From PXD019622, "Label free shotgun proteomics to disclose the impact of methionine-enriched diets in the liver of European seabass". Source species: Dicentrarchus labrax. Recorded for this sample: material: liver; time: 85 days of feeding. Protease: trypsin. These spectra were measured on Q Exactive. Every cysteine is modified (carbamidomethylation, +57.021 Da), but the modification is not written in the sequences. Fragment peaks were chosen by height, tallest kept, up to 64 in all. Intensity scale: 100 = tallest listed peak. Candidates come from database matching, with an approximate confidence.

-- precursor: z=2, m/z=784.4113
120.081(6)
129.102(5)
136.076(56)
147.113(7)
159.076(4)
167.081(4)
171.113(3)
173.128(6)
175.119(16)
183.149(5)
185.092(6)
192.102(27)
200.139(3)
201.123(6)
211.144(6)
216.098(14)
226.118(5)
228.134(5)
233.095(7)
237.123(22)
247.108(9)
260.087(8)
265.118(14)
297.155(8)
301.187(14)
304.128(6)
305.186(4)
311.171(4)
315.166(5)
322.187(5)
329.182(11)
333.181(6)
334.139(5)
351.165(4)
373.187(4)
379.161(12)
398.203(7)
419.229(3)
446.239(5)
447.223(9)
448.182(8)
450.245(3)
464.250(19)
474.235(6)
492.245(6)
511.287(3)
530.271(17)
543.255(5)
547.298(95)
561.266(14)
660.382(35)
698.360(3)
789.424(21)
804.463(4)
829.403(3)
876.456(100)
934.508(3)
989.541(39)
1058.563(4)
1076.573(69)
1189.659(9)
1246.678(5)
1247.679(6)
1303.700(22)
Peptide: YTGGLSISEIPQFR (prob. 99%)
Mods: none
Molecular formula: C71H110N18O22
Backbone bonds with an ion: 12 of 13
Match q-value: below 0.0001
Organism: Dicentrarchus labrax
Observed mass: 1566.808 Da
Stretches of unproven order: Y1-T2
Peak identities:
y7: 876.46
y4: 547.30
y9: 1076.57
immonium Y: 136.08
y8: 989.54
y5: 660.38
y12: 1303.70
a2: 237.12
y6: 789.42
a5: 464.25
y4-NH3: 530.27
y1: 175.12
int TGG: 216.10
b2: 265.12
b6-H2O: 561.27
b4: 379.16
int TGGL: 329.18
b2-H2O: 247.11
y10: 1189.66
immonium F: 120.08
int LS: 201.12
b5: 492.25
b5-H2O: 474.24
b3-H2O: 304.13
int IP: 211.14
int LS-CO: 173.13
y11 M+1: 1247.68
int IP-CO: 183.15
int PQ: 226.12
int GGL: 228.13
int GGLS: 315.17
y11: 1246.68
y2: 322.19
a4: 351.17
y9-H2O: 1058.56
int TG: 159.08
int PQF: 373.19
int GL: 171.11
y3: 450.25